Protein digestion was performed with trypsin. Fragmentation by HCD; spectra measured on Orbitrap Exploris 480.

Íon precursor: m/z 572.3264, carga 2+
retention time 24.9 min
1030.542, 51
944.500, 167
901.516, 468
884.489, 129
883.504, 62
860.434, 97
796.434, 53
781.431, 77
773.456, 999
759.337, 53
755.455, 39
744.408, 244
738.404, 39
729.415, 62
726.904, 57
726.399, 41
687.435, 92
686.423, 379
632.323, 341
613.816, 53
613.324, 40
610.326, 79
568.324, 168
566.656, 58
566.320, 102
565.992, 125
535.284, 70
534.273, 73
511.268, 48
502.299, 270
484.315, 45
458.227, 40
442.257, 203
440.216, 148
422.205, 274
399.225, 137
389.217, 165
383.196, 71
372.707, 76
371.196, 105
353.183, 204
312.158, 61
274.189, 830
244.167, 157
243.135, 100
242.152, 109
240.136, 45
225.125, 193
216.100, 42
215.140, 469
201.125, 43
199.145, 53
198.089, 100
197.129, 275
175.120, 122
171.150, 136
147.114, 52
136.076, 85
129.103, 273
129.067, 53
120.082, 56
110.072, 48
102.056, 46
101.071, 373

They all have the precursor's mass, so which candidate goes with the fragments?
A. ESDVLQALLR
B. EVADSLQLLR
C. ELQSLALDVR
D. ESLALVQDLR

C.

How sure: near certain
Peak labels: 101.071 immonium Q; 102.056 a_1; 175.120 y_1; 198.089 QS-H2O internal; 201.125 SL internal; 215.140 a_2; 216.100 QS internal; 225.125 b_2-H2O; 242.152 LQ internal; 243.135 b_2; 274.189 y_2; 353.183 b_3-H2O; 371.196 b_3; 389.217 y_3; 399.225 ALDV internal; 440.216 b_4-H2O; 442.257 y_8-H2O++; 458.227 b_4; 502.299 y_4; 686.423 y_6; 738.404 b_7-NH3; 773.456 y_7; 883.504 y_8-H2O; 884.489 y_8-NH3; 901.516 y_8